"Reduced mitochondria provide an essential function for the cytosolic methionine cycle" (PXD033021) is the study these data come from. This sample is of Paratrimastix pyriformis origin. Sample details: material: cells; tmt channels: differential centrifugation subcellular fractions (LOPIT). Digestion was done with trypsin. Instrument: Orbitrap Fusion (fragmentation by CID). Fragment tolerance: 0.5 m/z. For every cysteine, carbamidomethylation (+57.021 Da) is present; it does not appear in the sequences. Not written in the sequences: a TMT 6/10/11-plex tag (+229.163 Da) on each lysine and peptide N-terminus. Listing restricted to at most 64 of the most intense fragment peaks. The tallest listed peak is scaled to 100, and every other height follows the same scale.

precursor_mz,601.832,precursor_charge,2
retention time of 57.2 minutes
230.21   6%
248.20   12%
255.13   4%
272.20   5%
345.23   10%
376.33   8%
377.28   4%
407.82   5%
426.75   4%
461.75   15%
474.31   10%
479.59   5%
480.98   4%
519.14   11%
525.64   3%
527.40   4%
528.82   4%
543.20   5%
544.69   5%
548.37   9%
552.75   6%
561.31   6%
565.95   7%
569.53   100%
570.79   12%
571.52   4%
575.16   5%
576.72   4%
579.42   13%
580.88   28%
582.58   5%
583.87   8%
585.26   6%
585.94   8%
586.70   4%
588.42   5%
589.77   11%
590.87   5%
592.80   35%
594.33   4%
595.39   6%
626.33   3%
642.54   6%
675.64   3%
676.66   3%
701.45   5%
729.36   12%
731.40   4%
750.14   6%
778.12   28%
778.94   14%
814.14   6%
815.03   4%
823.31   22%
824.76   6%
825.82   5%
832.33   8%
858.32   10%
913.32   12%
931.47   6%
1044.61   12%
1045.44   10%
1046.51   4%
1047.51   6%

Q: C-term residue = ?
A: Arginine (R).

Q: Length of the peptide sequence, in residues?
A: 9 residues in total.

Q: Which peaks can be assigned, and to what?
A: 729.36 y7+, 858.32 y8+, 345.23 b1+, 474.31 b2+, 561.31 b3+, 731.40 b5+, 832.33 b6+, 931.47 b7+, 255.13 y2-NH3+, 913.32 b7-H2O+, 592.80 parent-H2O++

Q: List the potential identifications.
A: DESVATVPR, near certain

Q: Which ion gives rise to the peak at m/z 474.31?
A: m/z 474.31 is identified as b2+, representing the first 2 residues (DE), charge 1+.

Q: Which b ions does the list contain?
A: b1, b2, b3, b5, b6 and b7.

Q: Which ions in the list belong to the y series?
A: y7 and y8.